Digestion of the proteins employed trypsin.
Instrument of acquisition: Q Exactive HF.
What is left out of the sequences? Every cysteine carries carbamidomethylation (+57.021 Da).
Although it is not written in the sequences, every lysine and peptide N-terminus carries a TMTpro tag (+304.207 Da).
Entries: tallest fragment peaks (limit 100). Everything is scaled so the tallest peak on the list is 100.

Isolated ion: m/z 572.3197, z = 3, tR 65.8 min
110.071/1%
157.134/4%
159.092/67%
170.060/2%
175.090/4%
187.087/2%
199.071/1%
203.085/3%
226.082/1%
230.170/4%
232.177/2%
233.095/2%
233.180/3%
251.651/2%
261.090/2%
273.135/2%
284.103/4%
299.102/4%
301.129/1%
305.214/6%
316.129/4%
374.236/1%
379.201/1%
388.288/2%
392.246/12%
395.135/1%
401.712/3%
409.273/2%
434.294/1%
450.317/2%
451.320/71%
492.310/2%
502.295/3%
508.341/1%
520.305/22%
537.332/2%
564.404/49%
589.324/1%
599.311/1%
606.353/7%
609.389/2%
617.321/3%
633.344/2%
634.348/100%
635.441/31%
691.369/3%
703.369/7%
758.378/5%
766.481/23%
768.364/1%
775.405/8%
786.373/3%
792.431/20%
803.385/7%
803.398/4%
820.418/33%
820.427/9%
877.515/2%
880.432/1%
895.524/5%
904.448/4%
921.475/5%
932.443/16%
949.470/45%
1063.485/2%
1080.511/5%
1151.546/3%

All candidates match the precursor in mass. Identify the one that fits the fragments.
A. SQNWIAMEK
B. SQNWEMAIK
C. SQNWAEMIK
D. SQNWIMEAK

(B)
Matched b and y ions: 6 for A, 12 for B, 8 for C and 6 for D.

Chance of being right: 99%
Identified fragments: 159.092 imm(W) | 175.090 internal-MA-28 | 203.085 internal-MA | 233.095 internal-EM-28 | 261.090 internal-EM | 273.135 internal-NW-28 | 301.129 internal-NW | 305.214 tag ion | 316.129 internal-WE | 392.246 b1 | 434.294 y1-17 | 451.320 y1 | 492.310 a2 | 502.295 b2-18 | 520.305 b2 | 564.404 y2 | 589.324 y7-18^2 | 606.353 a3 | 617.321 b3-17 | 634.348 b3 | 635.441 y3 | 766.481 y4 | 792.431 a4 | 803.398 b4-17 | 820.427 b4 | 877.515 y5-18 | 895.524 y5 | 921.475 a5 | 932.443 b5-17 | 949.470 b5 | 1063.485 b6-17 | 1080.511 b6 | 1151.546 b7